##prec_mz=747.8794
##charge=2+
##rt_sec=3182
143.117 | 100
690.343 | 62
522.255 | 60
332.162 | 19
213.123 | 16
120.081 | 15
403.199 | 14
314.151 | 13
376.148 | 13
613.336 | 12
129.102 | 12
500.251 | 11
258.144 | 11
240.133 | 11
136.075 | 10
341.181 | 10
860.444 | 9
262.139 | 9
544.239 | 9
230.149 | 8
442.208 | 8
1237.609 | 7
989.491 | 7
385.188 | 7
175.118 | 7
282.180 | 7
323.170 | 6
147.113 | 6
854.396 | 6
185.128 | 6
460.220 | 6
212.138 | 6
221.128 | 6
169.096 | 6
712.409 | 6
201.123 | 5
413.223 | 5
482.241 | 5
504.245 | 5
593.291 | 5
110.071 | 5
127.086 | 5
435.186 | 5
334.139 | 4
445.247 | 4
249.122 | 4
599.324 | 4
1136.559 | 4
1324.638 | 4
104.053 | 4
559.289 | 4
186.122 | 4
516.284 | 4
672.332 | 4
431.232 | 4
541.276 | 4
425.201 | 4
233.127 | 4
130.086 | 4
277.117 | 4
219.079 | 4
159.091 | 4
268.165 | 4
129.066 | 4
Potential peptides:
  (+57.02)-LSTFEGIPAPYDK | very likely
Modified residues: carbamidomethylation on the N-terminus; Chemical formula: C69H103N15O22; Theoretical neutral mass: 1493.7402 Da; Mass error: +2.7 ppm; Explained intensity: 69%; Bond coverage: 11 of 12; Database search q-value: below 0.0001; Species: Phaeodactylum tricornutum; Measured neutral mass: 1493.744 Da; Residues whose order the peaks leave open: G6-I7
Annotation:
143.117: a1
690.343: y6
522.255: y4
332.162: internal-APY
120.081: imm. F
376.148: internal-PYD
129.102: y1-18
258.144: b2
240.133: b2-18
136.075: imm. Y
341.181: b3-18
860.444: y8
262.139: y2
544.239: internal-PAPYD
230.149: a2
1237.609: y11
989.491: y9
282.180: internal-IPA
147.113: y1
221.128: internal-TF-28
169.096: internal-PA
504.245: y4-18
593.291: y5
435.186: internal-TFEG
334.139: internal-FEG
249.122: internal-TF
1136.559: y10
1324.638: y12
672.332: y6-18
425.201: y3
130.086: y1-17
277.117: internal-FE
268.165: internal-GIP

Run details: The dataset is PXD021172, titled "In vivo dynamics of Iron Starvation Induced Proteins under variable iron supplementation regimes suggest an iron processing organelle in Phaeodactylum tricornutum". Source species: Phaeodactylum tricornutum. Sample details: material: cells. The protein sample was treated with trypsin for digestion. Which instrument? Q Exactive Plus.